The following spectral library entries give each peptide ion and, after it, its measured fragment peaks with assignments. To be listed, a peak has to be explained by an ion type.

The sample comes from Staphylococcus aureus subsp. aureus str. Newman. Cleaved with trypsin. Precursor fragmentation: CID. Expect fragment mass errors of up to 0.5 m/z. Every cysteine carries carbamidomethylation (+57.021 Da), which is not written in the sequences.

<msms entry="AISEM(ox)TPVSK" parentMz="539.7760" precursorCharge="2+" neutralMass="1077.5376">
<peak_mz>932.6 895.4 894.4 876.5 845.5 807.5 679.4 678.4 649.2 631.3 530.7 504.4 495.4 447.7 438.8 430.4 272.2 234.1 185.1 157.2</peak_mz>
<intensity>0.08 0.06 0.92 0.04 0.08 0.11 0.05 0.16 0.10 0.06 1.00 0.08 0.10 0.81 0.12 0.14 0.05 0.04 0.11 0.08</intensity>
<annotation>"b9" "y8+i" "y8" "y8-H2O" "b8" "y7" "y6+i" "y6" "b6" "b6-H2O" "p-H2O(2+)" "y9(2+)" "y9-H2O(2+)" "y8(2+)" "y8-H2O(2+)" "y4" "b3" "y2" "b2" "a2"</annotation>
</msms>
Confidence in the match: 99%

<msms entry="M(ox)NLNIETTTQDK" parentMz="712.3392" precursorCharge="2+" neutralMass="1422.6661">
<peak_mz>1277.7 1162.6 1050.5 1049.5 936.5 935.5 933.5 916.5 832.3 823.4 822.4 815.5 814.4 804.4 731.3 704.3 703.7 693.3 603.3 602.3 593.3 592.3 585.4 491.3 489.3 390.2 375.1 358.2 262.1</peak_mz>
<intensity>0.08 0.29 0.41 0.77 0.14 0.35 0.06 0.06 0.07 0.31 1.00 0.06 0.06 0.11 0.08 0.23 0.71 0.39 0.16 0.42 0.07 0.17 0.14 0.20 0.16 0.05 0.35 0.05 0.19</intensity>
<annotation>"b11" "b10 or y10" "y9+i" "y9" "y8+i" "y8" "b8" "b8-NH3" "b7" "y7+i" "y7" "b7-NH3" "b7-H2O" "y7-H2O" "b6" "p-NH3(2+)" "p-H2O(2+)" "y6" "b5+i" "b5" "y5+i" "y5" "b5-NH3" "y4" "b4" "y3" "b3" "b3-NH3" "b2 or y2"</annotation>
</msms>
Confidence in the match: 99%

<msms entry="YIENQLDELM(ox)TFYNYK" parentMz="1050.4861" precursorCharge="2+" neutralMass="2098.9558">
<peak_mz>1791.0 1696.1 1694.9 1677.8 1676.8 1581.0 1514.7 1513.8 1496.8 1495.9 1453.8 1452.8 1366.6 1349.6 1340.7 1339.6 1266.8 1265.7 1225.6 1224.8 1118.7 1101.7 1096.6 1095.6 1006.4 1005.5 989.7 988.5 983.6 982.6 969.2 912.4 877.6 876.6 847.9 836.5 835.5 761.3 734.3 648.4 631.4 588.4 587.3 424.1</peak_mz>
<intensity>0.14 0.11 0.18 0.18 0.21 0.12 0.13 0.16 0.17 0.16 0.48 0.60 0.13 0.18 0.48 1.00 0.14 0.15 0.31 0.45 0.19 0.21 0.19 0.59 0.12 0.20 0.13 0.28 0.20 0.70 0.16 0.17 0.13 0.24 0.10 0.14 0.69 0.12 0.39 0.13 0.11 0.12 0.65 0.17</intensity>
<annotation>"b14" "y13+i" "y13" "b13+i" "b13" "y12" "b12+i" "b12" "b12-NH3" "b12-H2O" "y11+i" "y11" "b11" "b11-NH3" "y10+i" "y10" "b10+i" "b10" "y9+i" "y9" "b9" "b9-NH3" "y8+i" "y8" "b8+i" "b8" "b8-NH3+i" "b8-NH3" "y7+i" "y7" "y15(2+)" "y14(2+)" "b7+i" "b7" "y13(2+)" "y6+i" "y6" "b6" "y5" "b5" "b5-NH3" "y4+i" "y4" "y3"</annotation>
</msms>
Confidence in the match: 99%

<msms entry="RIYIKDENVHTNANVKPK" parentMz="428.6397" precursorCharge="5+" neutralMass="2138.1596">
<peak_mz>834.9 635.1 611.5 566.5 547.4 546.3 516.7 489.5 471.1 436.4 433.3 372.2 244.2 226.1 129.1</peak_mz>
<intensity>0.16 0.15 0.22 0.23 0.27 0.57 0.22 1.00 0.42 0.17 0.29 0.35 0.38 0.24 0.19</intensity>
<annotation>"b14(2+)" "b10(2+)" "y11(2+)" "b9(2+)" "b4+i" "b4" "b8(2+)" "y13(3+)" "y4" "y8(2+)" "b3" "y3" "y2" "y2-H2O" "a1 or y1-H2O"</annotation>
</msms>
Confidence in the match: 99%

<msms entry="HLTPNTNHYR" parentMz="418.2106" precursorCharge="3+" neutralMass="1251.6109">
<peak_mz>690.4 664.3 589.2 563.2 558.2 501.8 476.2 475.2 451.3 412.3 402.7 352.1 345.8 338.1 251.1 223.1 175.1</peak_mz>
<intensity>0.07 0.06 0.26 0.18 0.21 1.00 0.10 0.31 0.42 0.75 0.23 0.12 0.13 0.21 0.40 0.21 0.06</intensity>
<annotation>"y5" "b6" "y4" "b5" "y9(2+)" "y8(2+)" "y3+i" "y3" "y7(2+)" "p-H2O(3+)" "y6(2+)" "b3" "y5(2+)" "y2" "b2" "a2" "y1"</annotation>
</msms>
Confidence in the match: 99%